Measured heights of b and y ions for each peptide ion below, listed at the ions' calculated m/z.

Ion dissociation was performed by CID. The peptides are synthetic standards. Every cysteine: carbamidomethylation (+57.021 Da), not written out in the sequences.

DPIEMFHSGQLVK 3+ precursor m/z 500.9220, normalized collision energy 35
    213.087;6.0 b2
    326.171;9.0 b3
    384.722;6.0 y7++
    435.694;6.0 b7++
    455.214;6.0 b4
    458.256;21.0 y8++
    479.210;1.0 b8++
    523.776;29.0 y9++
    544.345;2.0 y5
    571.750;2.0 b10++
    586.254;2.0 b5
    588.298;84.0 y10++
    628.292;6.0 b11++
    631.377;10.0 y6
    644.840;100.0 y11++
    677.827;2.0 b12++
    693.366;3.0 y12++
    733.323;1.0 b6
    768.436;1.0 y7

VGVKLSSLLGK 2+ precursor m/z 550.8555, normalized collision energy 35
    204.134;17.0 y2
    256.166;4.0 b3
    317.218;11.0 y3
    359.229;2.0 y7++
    384.261;8.0 b4
    392.750;1.0 b8++
    423.276;36.0 y8++
    430.302;4.0 y4
    472.811;27.0 y9++
    497.345;20.0 b5
    501.321;55.0 y10++
    517.334;13.0 y5
    584.377;7.0 b6
    604.366;56.0 y6
    671.409;4.0 b7
    717.451;100.0 y7
    784.493;18.0 b8
    845.545;36.0 y8
    897.577;37.0 b9
    944.614;4.0 y9
    954.598;14.0 b10
    1001.635;3.0 y10

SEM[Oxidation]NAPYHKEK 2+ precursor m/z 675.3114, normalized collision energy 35
    276.155;8.0 y2
    364.117;4.0 b3
    404.250;16.0 y3
    478.160;4.0 b4
    493.756;8.0 y8++
    541.309;20.0 y4
    549.197;36.0 b5
    567.274;60.0 y9++
    602.259;32.0 b10++
    631.795;12.0 y10++
    801.425;100.0 y6
    872.462;8.0 y7
    946.372;24.0 b8
    986.505;16.0 y8
    1074.467;24.0 b9
    1203.510;12.0 b10

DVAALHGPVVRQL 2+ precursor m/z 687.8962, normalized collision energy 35
    215.103;4.0 b2
    286.140;11.0 b3
    357.177;16.0 b4
    416.262;9.0 y3
    453.269;22.0 y8++
    470.261;9.0 b5
    509.811;6.0 y9++
    515.330;6.0 y4
    545.330;9.0 y10++
    558.320;5.0 b11++
    580.849;18.0 y11++
    607.320;28.0 b6
    614.398;2.0 y5
    622.349;9.0 b12++
    630.383;21.0 y12++
    664.341;16.0 b7
    711.451;34.0 y6
    768.473;100.0 y7
    860.462;5.0 b9
    905.532;67.0 y8
    959.531;8.0 b10
    1018.616;11.0 y9
    1089.653;4.0 y10
    1115.632;2.0 b11
    1160.690;2.0 y11

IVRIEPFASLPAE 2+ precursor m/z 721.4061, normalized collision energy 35
    316.150;39.0 y3
    369.261;2.0 b3
    429.234;5.0 y4
    482.345;1.0 b4
    516.266;4.0 y5
    563.835;4.0 b10++
    587.304;2.0 y6
    611.388;13.0 b5
    612.361;7.0 b11++
    615.330;2.0 y11++
    647.880;12.0 b12++
    664.864;4.0 y12++
    831.425;10.0 y8
    855.509;3.0 b7
    926.546;11.0 b8
    1013.578;9.0 b9
    1073.551;1.0 y10
    1126.662;100.0 b10

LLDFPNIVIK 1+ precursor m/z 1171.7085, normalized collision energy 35
    342.202;3.0 b3
    359.265;3.0 y3
    472.349;7.0 y4
    489.271;6.0 b4
    586.392;3.0 y5
    683.445;43.0 y6
    700.366;7.0 b6
    813.451;13.0 b7
    830.513;100.0 y7
    912.519;31.0 b8
    945.540;8.0 y8
    1025.603;16.0 b9
    1058.625;1.0 y9

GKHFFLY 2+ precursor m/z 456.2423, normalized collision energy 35
    182.081;61.0 y1
    186.124;5.0 b2
    295.165;35.0 y2
    309.163;1.0 b5++
    323.183;5.0 b3
    365.705;94.0 b6++
    427.732;2.0 y6++
    442.234;13.0 y3
    470.251;20.0 b4
    589.302;5.0 y4
    617.319;27.0 b5
    726.361;10.0 y5
    730.404;100.0 b6

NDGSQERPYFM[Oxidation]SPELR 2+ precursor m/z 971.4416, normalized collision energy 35
    288.203;2.8 y2
    656.329;5.6 y10++
    787.333;5.6 b7
    856.907;100.0 y14++
    1155.550;5.6 y9
    1654.680;5.6 b14
    1655.785;2.8 y13

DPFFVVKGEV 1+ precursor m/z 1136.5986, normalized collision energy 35
    432.245;7.0 y4
    507.224;8.0 b4
    531.314;6.0 y5
    606.292;27.0 b5
    630.382;4.0 y6
    705.361;47.0 b6
    777.451;5.0 y7
    833.456;9.0 b7
    890.477;15.0 b8
    924.519;8.0 y8
    1019.520;44.0 b9
    1021.572;100.0 y9

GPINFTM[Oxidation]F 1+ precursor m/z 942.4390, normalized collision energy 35
    313.122;5.0 y2
    382.208;8.0 b4
    414.169;19.0 y3
    529.277;36.0 b5
    561.238;14.0 y4
    630.325;36.0 b6
    675.281;52.0 y5
    777.360;100.0 b7
    788.365;5.0 y6
    885.417;8.0 y7

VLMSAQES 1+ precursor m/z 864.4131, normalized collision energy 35
    363.151;7.0 y3
    431.232;3.0 b4
    434.188;5.0 y4
    502.269;14.0 b5
    521.220;13.0 y5
    630.328;46.0 b6
    652.261;25.0 y6
    759.371;100.0 b7

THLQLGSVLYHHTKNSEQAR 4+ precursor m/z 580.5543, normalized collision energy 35
    175.119;1.4 y1
    239.114;46.4 b2
    240.632;7.2 b4++
    246.156;2.9 y2
    295.648;1.4 y5++
    325.685;2.9 b6++
    352.198;26.1 b3
    357.516;4.3 y9+++
    369.201;5.8 b7++
    374.215;10.1 y3
    403.202;10.1 y10+++
    416.717;5.8 y7++
    418.735;2.9 b8++
    457.557;15.9 y11+++
    462.914;4.3 b12+++
    467.241;15.9 y8++
    475.277;8.7 b9++
    480.257;13.0 b4
    495.252;26.1 y12+++
    496.597;4.3 b13+++
    503.257;7.2 y4
    528.274;33.3 y13+++
    535.771;23.2 y9++
    539.295;34.8 b14+++
    556.809;13.0 b10++
    557.285;20.3 y14+++
    590.289;14.5 y5
    593.341;10.1 b5
    604.300;46.4 y10++
    606.320;7.2 b16+++
    613.987;18.8 y16+++
    625.338;10.1 b11++
    649.334;7.2 b17+++
    650.362;55.1 b6
    656.673;15.9 y17+++
    685.832;98.5 y11++
    692.020;8.7 b18+++
    693.867;65.2 b12++
    704.332;47.8 y6
    715.699;2.9 b19+++
    737.394;24.6 b7
    740.054;5.8 y19+++
    742.374;100.0 y12++
    744.391;5.8 b13++
    791.908;20.3 y13++
    808.439;8.7 b14++
    832.427;4.3 y7
    835.424;15.9 y14++
    836.462;24.6 b8
    863.935;42.0 y15++
    865.460;18.8 b15++
    920.477;53.6 y16++
    933.475;5.8 y8
    949.547;10.1 b9
    1070.534;4.3 y9
    1112.610;2.9 b10